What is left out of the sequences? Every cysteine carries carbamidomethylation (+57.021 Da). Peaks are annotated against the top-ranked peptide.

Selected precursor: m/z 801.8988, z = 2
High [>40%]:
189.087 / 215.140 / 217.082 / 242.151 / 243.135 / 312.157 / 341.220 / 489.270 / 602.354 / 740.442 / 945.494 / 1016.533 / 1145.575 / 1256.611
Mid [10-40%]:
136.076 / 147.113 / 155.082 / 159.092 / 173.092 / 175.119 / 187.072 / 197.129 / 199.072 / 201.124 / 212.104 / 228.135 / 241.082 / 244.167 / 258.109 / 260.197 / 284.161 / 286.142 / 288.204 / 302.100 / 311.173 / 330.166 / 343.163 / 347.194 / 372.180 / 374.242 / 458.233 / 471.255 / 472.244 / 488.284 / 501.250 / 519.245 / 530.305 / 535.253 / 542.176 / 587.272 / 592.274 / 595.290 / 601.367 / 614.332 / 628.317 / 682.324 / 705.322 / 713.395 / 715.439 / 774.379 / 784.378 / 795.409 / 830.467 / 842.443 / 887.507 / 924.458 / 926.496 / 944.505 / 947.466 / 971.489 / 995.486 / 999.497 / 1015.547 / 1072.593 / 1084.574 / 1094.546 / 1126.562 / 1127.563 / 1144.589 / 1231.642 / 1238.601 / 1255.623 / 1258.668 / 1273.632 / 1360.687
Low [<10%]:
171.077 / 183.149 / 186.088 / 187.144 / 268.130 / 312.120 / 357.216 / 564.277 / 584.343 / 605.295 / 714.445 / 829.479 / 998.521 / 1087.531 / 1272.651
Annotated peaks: 147.113 y1, 260.197 y2, 374.242 y3, 489.270 y4, 602.354 y5, 715.439 y6, 830.467 y7, 945.494 y8, 1016.533 y9, 1145.575 y10, 1273.632 y11, 217.082 b2, 330.166 b3, 587.272 b5, 357.216 y3-NH3, 471.255 y4-H2O, 472.244 y4-NH3, 998.521 y9-H2O, 999.497 y9-NH3, 1127.563 y10-H2O, 1255.623 y11-H2O, 1256.611 y11-NH3, 628.317 y11-H2O(2+), 199.072 b2-H2O, 312.157 b3-H2O, 189.087 a2, 187.072 int(AN(deam)), 187.144 int(TL-CO), 197.129 int(TL-H2O), 215.140 int(TL), 228.135 int(NL), 242.151 int(LQ), 258.109 int(QE), 302.100 int(AN(deam)D), 343.163 int(LN(deam)N)
What it could be: {"DTLQEAN(deam)DILN(deam)NLK": 0.98}
Modifications: deamidation on N7 and deamidation on N11
Formula: C67H111N17O28
Calculated monoisotopic mass: 1601.7784 Da
Mass error: +2.9 ppm
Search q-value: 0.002

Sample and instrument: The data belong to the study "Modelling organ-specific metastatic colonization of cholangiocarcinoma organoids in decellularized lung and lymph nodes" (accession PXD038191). Taxon: Homo sapiens. Recorded for this sample: material: decellularized lung tissue. The proteins had been digested by trypsin. Run on Orbitrap Fusion Lumos, fragmented with HCD.